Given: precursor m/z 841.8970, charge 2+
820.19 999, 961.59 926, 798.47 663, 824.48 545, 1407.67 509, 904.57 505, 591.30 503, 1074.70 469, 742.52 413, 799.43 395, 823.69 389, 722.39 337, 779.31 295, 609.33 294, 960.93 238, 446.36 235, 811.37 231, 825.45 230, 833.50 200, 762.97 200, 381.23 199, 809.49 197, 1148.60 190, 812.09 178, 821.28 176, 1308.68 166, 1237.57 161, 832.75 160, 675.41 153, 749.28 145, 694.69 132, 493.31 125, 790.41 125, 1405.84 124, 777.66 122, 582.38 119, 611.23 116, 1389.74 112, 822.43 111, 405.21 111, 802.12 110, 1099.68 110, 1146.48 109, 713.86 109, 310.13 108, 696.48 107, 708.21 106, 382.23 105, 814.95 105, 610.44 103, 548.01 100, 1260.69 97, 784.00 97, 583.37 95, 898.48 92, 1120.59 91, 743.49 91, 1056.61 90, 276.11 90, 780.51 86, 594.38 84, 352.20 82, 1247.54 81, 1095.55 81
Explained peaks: 276.11 -> y2 +EK, 446.36 -> y4 +AV, 675.41 -> y7 +SAA, 790.41 -> y8 +D, 904.57 -> y10 +GG, 961.59 -> y11 +G, 1074.70 -> y12 +I, 1260.69 -> y14 +SV, 762.97 -> y16^2 +TY, 609.33 -> b5, 722.39 -> b6 +I, 779.31 -> b7 +G, 1095.55 -> b11, 1237.57 -> b13 +AA, 1308.68 -> b14 +A, 1407.67 -> b15 +V, 1056.61 -> y12-18, 1405.84 -> y15-18, 405.21 -> b3-18, 591.30 -> b5-18, 1148.60 -> b12-18, 1389.74 -> b15-18, 610.44 -> b5+i, 780.51 -> b7+i
Best match: [Carbamyl]-DTYSVIGGGDSAAAVEK, 85% or anything else, 15%
PTMs: carbamylation on the N-terminus
Molecular formula: C70H111N19O29
Monoisotopic mass: 1681.7795 Da
Error: -0.0 ppm
Intensity explained: 43%
Bond coverage: 11 of 16
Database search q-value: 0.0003
Organism: Bacillus subtilis

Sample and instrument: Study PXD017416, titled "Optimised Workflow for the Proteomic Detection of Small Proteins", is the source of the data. Organism: Bacillus subtilis subsp. subtilis str. 168. Conditions of this sample: strain: 168 trp+; material: cells; extract: Lys-C digest; method: LTQ Orbitrap Elite, CID. Peptides were fragmented with CID. Expect fragment mass errors of up to 0.5 m/z.